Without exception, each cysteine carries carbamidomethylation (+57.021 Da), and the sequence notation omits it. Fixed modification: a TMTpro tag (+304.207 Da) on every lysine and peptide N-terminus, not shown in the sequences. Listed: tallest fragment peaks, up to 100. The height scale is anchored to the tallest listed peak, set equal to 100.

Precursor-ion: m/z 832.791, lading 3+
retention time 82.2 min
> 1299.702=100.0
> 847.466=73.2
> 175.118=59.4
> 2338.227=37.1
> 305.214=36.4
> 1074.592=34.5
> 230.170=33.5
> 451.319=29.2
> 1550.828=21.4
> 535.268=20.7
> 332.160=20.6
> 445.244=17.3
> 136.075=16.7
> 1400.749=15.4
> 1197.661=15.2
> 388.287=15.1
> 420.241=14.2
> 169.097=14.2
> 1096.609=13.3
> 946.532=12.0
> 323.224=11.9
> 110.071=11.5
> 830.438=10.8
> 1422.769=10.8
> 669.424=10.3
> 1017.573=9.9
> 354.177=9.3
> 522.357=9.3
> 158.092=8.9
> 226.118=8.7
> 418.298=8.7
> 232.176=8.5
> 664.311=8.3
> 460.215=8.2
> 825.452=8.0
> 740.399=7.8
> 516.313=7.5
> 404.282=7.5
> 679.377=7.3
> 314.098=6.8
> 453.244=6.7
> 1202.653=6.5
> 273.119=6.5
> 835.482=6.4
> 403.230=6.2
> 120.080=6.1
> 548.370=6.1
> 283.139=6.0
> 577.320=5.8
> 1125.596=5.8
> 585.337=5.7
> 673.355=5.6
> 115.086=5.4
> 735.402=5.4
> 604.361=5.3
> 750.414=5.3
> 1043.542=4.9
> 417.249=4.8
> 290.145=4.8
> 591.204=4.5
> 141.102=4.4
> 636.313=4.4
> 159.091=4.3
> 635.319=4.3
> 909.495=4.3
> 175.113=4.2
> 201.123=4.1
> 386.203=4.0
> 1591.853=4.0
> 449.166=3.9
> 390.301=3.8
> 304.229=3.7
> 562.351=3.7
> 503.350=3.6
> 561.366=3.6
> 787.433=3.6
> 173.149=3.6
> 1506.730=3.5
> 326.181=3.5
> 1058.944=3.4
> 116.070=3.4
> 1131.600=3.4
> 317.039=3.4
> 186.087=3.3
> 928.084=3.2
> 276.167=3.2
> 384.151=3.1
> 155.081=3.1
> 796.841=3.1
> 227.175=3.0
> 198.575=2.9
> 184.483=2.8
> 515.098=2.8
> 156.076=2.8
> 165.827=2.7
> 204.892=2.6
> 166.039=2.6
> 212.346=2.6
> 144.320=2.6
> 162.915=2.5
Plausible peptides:
#1 DDEKTPQGAVPAYLLDR (confidence 99%)
Formula: C98[13C]14H180N24[15N]4O35; Calculated monoisotopic mass: 2495.3517 Da; Taxon: Mus musculus; Measured neutral mass: 2495.351 Da
Marked peaks:
* 1299.70 = y12
* 847.47 = y7
* 175.12 = y1
* 305.21 = cleaved tag
* 1074.59 = y10
* 1550.83 = b9
* 535.27 = b2
* 332.16 = int(PAY)
* 445.24 = int(PAYL)
* 136.08 = imm(Y)
* 1400.75 = y13
* 1197.66 = b5
* 420.24 = b1
* 169.10 = int(PA)
* 1096.61 = b4
* 946.53 = y8
* 830.44 = y7-NH3
* 1422.77 = b7
* 1017.57 = y9
* 354.18 = int(PQGA)
* 158.09 = y1-NH3
* 226.12 = int(PQ)
* 664.31 = b3
* 825.45 = b10^2
* 740.40 = b8^2
* 516.31 = y4
* 679.38 = y5
* 453.24 = int(PQGAV)
* 1202.65 = y11
* 273.12 = y2-NH3
* 403.23 = y3
* 283.14 = int(PQG)
* 673.36 = int(PAYLLD)
* 750.41 = y6
* 290.15 = y2
* 141.10 = int(PA-CO)
* 636.31 = a3
* 909.50 = b12^2
* 386.20 = y3-NH3
* 562.35 = int(EK)
* 186.09 = int(QG)
* 227.18 = int(LL)

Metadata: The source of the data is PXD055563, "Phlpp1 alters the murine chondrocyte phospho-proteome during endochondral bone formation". Material from Mus musculus was analysed. The sample: material: chondrocytes; extract: total protein (unenriched); fraction: 09. Cleavage enzyme: trypsin. Measurements were performed with Orbitrap Fusion Lumos as the instrument.